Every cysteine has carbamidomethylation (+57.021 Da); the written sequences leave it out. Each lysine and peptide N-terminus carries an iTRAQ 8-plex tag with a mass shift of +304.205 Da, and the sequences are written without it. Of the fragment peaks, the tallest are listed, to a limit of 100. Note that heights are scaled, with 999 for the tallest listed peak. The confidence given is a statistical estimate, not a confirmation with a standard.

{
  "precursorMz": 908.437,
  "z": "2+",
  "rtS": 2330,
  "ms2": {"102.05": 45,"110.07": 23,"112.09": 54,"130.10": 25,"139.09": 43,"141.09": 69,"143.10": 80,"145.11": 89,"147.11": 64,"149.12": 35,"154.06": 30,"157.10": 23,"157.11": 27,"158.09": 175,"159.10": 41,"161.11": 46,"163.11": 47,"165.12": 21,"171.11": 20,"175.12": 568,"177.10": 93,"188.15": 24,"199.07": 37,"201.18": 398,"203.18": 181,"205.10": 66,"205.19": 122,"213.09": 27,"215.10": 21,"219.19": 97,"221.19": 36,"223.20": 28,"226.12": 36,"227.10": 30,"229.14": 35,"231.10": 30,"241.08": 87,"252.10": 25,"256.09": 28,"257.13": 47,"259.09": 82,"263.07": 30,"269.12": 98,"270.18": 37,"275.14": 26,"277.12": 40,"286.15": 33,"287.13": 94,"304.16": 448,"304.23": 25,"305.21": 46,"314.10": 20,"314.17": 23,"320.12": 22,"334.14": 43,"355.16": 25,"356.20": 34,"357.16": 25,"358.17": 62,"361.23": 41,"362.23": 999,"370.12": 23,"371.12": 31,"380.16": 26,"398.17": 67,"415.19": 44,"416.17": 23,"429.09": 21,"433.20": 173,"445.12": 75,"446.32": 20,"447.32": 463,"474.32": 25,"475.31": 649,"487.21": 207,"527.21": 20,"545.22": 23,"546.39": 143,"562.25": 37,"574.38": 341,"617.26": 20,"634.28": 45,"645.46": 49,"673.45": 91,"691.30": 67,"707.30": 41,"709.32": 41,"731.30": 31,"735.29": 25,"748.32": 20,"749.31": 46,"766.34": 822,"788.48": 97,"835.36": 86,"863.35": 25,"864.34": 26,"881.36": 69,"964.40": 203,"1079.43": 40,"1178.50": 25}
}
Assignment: GLVVDM[+15.9949]DGFEEER [high, 99%]
Mods: oxidation on M6; Calculated monoisotopic mass: 1814.8663 Da; Explained intensity: 69%; Source protein: Alanine--tRNA ligase, cytoplasmic (Aars1, P50475); Location: 433-445; Measured neutral mass: 1814.859 Da
Assigned peaks: 102.05 = imm E; 112.09 = imm R-NH3; 157.11 = y1-H2O+; 158.09 = y1-NH3+; 175.12 = y1+; 177.10 = internal GF-CO; 205.10 = internal GF; 215.10 = internal VD; 231.10 = internal EE-CO; 241.08 = internal EE-H2O; 259.09 = internal EE; 263.07 = internal DM[+15.9949]; 277.12 = internal FE; 286.15 = y2-H2O+; 287.13 = y2-NH3+; 304.16 = y2+; 305.21 = tag ion; 314.17 = internal VVD; 320.12 = internal DGF; 334.14 = internal GFE; 362.23 = b1+; 415.19 = y3-H2O+; 416.17 = y3-NH3+; 433.20 = y3+; 447.32 = a2+; 475.31 = b2+; 545.22 = y4-NH3+; 546.39 = a3+; 562.25 = y4+; 574.38 = b3+; 645.46 = a4+; 673.45 = b4+; 691.30 = y5-H2O+; 709.32 = y5+; 748.32 = y6-H2O+; 749.31 = y6-NH3+; 766.34 = y6+; 788.48 = b5+; 863.35 = y7-H2O+; 864.34 = y7-NH3+; 881.36 = y7+; 964.40 = y8-CH4SO+; 1079.43 = y9-CH4SO+; 1178.50 = y10-CH4SO+

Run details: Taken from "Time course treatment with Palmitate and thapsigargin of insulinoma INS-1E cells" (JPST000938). Taxon: Rattus rattus. Recorded for this sample: material: INS-1E insulinoma cells; strain: INS-1E. Cleaved with trypsin. Spectra were recorded on LTQ Orbitrap Velos using HCD fragmentation.